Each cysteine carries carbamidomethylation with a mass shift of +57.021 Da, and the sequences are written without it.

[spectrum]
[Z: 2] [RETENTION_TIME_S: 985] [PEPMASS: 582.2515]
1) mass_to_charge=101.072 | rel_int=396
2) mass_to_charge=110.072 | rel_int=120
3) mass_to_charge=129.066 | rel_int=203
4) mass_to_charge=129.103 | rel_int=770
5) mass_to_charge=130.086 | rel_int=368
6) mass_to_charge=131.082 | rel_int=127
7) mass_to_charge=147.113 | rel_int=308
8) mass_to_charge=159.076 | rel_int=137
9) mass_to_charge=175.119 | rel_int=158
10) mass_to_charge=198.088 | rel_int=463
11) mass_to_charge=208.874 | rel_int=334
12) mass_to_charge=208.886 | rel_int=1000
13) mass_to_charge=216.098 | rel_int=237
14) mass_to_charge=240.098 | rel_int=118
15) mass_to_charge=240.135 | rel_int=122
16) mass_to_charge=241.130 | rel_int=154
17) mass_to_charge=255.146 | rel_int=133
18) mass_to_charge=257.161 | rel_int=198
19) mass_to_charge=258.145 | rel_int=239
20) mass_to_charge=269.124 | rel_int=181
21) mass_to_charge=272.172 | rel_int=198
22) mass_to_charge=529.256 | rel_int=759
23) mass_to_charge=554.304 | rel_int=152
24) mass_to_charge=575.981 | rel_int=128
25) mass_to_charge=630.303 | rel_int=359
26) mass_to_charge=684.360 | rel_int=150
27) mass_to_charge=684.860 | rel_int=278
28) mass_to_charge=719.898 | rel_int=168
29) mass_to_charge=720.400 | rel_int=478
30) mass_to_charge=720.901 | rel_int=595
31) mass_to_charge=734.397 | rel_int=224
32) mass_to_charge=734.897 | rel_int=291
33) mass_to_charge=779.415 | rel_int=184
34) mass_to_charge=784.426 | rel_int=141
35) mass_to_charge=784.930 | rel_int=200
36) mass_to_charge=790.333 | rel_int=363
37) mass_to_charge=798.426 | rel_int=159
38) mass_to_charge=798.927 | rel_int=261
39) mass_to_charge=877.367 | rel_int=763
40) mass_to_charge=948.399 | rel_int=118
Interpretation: AGSASCTPCPR
P(correct): 99%
Theoretical neutral mass: 1162.4859 Da
Precursor error: +2.2 ppm
Backbone bonds with an ion: 8 of 10
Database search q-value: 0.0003
Measured neutral mass: 1162.488 Da
Fragment ions:
m/z 175.12: y1+
m/z 272.17: y2+
m/z 529.26: y4+
m/z 630.30: y5+
m/z 790.33: y6+
m/z 877.37: y7+
m/z 948.40: y8+
m/z 129.07: b2+
m/z 216.10: b3+
m/z 255.15: y2-NH3+
m/z 198.09: b3-H2O+
m/z 269.12: b4-H2O+
m/z 101.07: a2+

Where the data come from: Organism(s): Macrostomum lignano. Sample conditions: strain: DV1; material: tail tissue; extract: deglycosylated. enzyme=trypsin. The measurements used Q Exactive as the mass spectrometer and HCD for fragmentation.